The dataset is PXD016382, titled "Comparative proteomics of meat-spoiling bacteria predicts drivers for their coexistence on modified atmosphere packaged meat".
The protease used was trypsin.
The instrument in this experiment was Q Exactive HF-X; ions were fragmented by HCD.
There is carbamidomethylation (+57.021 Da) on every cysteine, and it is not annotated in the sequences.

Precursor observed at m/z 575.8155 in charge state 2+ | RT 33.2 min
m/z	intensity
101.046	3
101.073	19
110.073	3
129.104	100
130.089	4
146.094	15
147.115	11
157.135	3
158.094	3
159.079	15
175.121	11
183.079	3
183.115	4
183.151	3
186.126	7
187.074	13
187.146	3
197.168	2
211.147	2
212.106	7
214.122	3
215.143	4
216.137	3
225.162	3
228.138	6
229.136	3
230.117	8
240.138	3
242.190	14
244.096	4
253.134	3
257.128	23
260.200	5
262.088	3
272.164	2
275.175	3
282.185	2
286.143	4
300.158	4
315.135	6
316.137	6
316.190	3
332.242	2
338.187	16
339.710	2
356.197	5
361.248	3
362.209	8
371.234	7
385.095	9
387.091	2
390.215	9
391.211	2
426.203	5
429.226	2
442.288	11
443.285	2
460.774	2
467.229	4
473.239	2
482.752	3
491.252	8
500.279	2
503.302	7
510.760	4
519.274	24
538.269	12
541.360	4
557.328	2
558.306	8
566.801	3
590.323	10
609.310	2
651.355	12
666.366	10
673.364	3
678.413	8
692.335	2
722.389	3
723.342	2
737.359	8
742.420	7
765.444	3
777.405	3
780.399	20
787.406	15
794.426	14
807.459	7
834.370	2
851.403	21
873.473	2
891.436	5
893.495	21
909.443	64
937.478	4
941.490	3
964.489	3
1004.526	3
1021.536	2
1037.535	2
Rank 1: LKEELAEYR
Confidence: 99%
Not ruled out: none found
Mods: none | Chemical formula: C51H83N13O17 | Error: +11.7 ppm | Share of listed intensity explained: 26% | Backbone bonds with an ion: 8 of 8 | Species: Carnobacterium divergens | Measured neutral mass: 1149.616 Da
Interpreted peaks:
158.094  y1-NH3
175.121  y1
225.162  b2-NH3
242.190  b2
338.187  y2
371.234  b3
467.229  y3
500.279  b4
510.760  y8-NH3++
519.274  y8++
538.269  y4
651.355  y5
780.399  y6
891.436  y7-H2O
909.443  y7
1037.535  y8
Probable second peptide in the scan: DAINM[+15.9949]VESGAK (2+), giving y1 147.115, b2 187.074, y3 275.175, b3 300.158, y4 362.209, y5 491.252, y6 590.323, y7 737.359, y8 851.403, y9 964.489